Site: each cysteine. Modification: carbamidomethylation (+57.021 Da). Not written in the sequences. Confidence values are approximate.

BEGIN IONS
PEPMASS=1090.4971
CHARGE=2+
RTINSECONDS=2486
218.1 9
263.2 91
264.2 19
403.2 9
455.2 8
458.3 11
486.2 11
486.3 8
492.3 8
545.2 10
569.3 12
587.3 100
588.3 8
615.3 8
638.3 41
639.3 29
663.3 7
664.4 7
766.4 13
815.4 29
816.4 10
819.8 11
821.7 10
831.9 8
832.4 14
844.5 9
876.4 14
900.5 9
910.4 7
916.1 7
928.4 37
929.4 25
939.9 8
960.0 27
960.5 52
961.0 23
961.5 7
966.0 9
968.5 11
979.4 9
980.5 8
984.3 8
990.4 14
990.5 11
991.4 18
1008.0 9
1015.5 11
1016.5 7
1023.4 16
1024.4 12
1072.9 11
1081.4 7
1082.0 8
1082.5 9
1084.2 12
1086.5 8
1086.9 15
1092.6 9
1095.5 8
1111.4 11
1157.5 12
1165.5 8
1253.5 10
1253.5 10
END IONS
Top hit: TDIQEPMLSAAQEQFGGNPF
Assignment confidence: 99%
Modifications: none; Mass error: -4.4 ppm; Bond coverage: 10 of 19; Protein: Ubiquilin-1 (UBQLN1, Q9UMX0); Location: 277-296; Species: Homo sapiens
Peak identities:
- y2, 263.2
- b4, 458.3
- b5-H2O, 569.3
- b5, 587.3
- b5 iso1, 588.3
- y6, 638.3
- y7, 766.4
- b7, 815.4
- b7 iso1, 816.4
- a8, 900.5
- b8-H2O, 910.4
- b8, 928.4
- b8 iso1, 929.4
- b9, 1015.5
- b9 iso1, 1016.5
- y9, 1023.4
- y9 iso1, 1024.4
- precursor-H2O++, 1081.4
- b10, 1086.5
- b11, 1157.5
- y11, 1165.5

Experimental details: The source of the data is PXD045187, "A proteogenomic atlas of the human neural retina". The sample is from Homo sapiens. The sample: material: neural retina; clinical group: healthy (no visual impairment). The enzyme used for digestion was chymotrypsin. Spectra were acquired on timsTOF Pro 2. The fragment scans are low resolution (about ±0.5 m/z).